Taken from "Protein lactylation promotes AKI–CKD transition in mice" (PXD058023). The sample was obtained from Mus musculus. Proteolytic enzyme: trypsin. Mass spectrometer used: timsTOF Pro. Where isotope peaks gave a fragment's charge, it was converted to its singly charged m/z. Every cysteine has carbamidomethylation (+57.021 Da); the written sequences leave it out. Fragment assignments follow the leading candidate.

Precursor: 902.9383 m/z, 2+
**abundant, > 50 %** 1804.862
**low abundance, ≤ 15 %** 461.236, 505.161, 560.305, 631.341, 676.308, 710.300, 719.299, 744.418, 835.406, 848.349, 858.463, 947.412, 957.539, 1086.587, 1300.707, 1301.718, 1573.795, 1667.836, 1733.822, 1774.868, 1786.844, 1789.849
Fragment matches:
461.236	y4
560.305	y5 +V
631.341	y6 +A
744.418	y7 +L
858.463	y8 +N
957.539	y9 +V
1086.587	y10 +E
1300.707	y11 +K(hib)
1573.795	y14 +SGE
1733.822	y15 +C
505.161	b5
719.299	b6 +K(hib)
848.349	b7 +E
947.412	b8 +V
1804.862	parent
Hits:
1. ACSGEK(hib)EVNLAVENAK | strong, 90%
Elemental formula: C74H125N21O29S
Precursor mass error: -2.9 ppm
Explained intensity: 84%
Source protein: 4-trimethylaminobutyraldehyde dehydrogenase (Aldh9a1, Q9JLJ2)
Position in protein: 44-59
Precursor neutral mass: 1803.862 Da
Specificity: one end was not made by the enzyme